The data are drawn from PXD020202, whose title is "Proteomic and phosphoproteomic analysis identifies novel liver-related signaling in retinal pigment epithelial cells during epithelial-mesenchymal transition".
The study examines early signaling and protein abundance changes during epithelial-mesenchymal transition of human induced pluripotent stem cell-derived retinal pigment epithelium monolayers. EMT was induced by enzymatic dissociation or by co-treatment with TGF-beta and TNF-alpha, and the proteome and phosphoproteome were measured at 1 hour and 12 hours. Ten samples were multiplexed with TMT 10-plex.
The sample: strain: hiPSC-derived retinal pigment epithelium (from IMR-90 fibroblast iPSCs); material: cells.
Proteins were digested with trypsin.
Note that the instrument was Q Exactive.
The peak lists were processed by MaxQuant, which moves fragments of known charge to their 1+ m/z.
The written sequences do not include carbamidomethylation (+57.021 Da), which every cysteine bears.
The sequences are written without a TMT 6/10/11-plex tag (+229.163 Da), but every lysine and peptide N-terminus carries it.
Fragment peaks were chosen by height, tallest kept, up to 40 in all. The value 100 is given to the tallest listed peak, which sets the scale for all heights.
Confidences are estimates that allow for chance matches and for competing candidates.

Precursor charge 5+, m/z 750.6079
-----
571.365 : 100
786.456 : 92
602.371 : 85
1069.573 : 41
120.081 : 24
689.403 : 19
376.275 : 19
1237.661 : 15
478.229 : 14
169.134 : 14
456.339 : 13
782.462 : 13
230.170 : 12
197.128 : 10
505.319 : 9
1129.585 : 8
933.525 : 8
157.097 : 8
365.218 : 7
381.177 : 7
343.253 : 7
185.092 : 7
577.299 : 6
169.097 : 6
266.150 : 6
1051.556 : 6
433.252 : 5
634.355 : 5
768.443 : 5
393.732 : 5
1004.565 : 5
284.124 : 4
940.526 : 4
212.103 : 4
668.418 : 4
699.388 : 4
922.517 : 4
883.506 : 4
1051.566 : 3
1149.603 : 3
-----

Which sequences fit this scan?
ILDPNTGEPAPVLSSPPPADVSTFLAFPSPEK
Estimated confidence: secure
Alternative assignments: none close

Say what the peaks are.
376.275 -> y1, 505.319 -> y2, 602.371 -> y3, 689.403 -> y4, 786.456 -> y5, 393.732 -> y5^2+, 933.525 -> y6, 1004.565 -> y7, 343.253 -> b1, 456.339 -> b2, 571.365 -> b3, 668.418 -> b4, 782.462 -> b5, 883.506 -> b6, 940.526 -> b7, 1069.573 -> b8, 1237.661 -> b10, 768.443 -> y5-H2O, 922.517 -> b7-H2O, 1051.566 -> b8-H2O, 1149.603 -> b9-NH3, 157.097 -> internal SP-CO, 169.097 -> internal PA, 169.134 -> internal PV-CO, 185.092 -> internal SP, 197.128 -> internal PV, 212.103 -> internal PN, 266.150 -> internal PAP, 284.124 -> internal GEP, 365.218 -> internal PAPV, 381.177 -> internal PPAD, 478.229 -> internal PPPAD, 577.299 -> internal PPPADV, 120.081 -> imm(F), 230.170 -> whole tag